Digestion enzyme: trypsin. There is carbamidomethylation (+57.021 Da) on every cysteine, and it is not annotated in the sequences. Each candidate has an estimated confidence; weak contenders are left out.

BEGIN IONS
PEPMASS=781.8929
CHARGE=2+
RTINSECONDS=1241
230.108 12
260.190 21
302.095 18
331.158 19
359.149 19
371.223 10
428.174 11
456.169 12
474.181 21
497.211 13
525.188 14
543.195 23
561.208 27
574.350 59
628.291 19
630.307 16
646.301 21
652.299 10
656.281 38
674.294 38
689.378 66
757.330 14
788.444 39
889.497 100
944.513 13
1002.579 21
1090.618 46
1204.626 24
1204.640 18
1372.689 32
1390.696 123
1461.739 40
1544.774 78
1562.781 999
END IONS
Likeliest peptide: TAGEDSITVDGKEIK (prob. 99%)
Modifications: none | Chemical formula: C65H111N17O27 | Calculated monoisotopic mass: 1561.7835 Da | Bond coverage: 11 of 14 | Specificity: one end was not made by the enzyme | Residues whose order the peaks leave open: G11-E13, I14-K15
Interpreted peaks:
  230.108 b_3
  260.190 y_2
  302.095 int. GED
  331.158 a_4
  359.149 b_4
  371.223 y_3-18
  456.169 b_5-18
  474.181 b_5
  543.195 b_6-18
  561.208 b_6
  574.350 y_5
  646.301 a_7
  652.299 b_13^2
  656.281 b_7-18
  674.294 b_7
  689.378 y_6
  757.330 b_8-18
  788.444 y_7
  889.497 y_8
  1002.579 y_9
  1204.640 y_11
  1372.689 y_13-18
  1390.696 y_13
  1461.739 y_14
  1562.781 precursor